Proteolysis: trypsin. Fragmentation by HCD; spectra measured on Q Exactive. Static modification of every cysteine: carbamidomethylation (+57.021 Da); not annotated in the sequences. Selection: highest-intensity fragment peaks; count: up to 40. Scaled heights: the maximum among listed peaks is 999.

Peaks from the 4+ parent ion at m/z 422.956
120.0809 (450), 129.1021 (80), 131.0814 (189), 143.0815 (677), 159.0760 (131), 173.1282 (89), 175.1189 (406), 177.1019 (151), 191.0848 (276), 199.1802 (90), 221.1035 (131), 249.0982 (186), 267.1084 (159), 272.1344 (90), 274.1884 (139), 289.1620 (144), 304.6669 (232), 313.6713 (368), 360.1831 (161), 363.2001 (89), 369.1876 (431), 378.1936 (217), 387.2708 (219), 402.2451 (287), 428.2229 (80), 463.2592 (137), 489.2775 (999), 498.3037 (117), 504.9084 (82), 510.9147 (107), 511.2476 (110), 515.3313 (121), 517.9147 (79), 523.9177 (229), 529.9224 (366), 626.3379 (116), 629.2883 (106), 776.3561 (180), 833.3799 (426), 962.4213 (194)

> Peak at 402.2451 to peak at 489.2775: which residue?
Delta = 87.0324; match: serine (S) (residue mass 87.0320).

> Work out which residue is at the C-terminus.
Arginine [R].

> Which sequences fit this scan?
TGFDREIDEHSLNR, probability 99%

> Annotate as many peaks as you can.
120.0809 imm(F)
131.0814 a2+
159.0760 b2+
175.1189 y1+
249.0982 EH-H2O internal
267.1084 EH internal
272.1344 y2-NH3+
289.1620 y2+
304.6669 y5-H2O++
313.6713 y5++
369.1876 y6-H2O++
378.1936 y6++
402.2451 y3+
489.2775 y4+
510.9147 y12+++
511.2476 y12+++ M+1
529.9224 y13+++
626.3379 y5+

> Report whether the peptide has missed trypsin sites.
1 altogether: after R5.

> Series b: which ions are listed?
b2.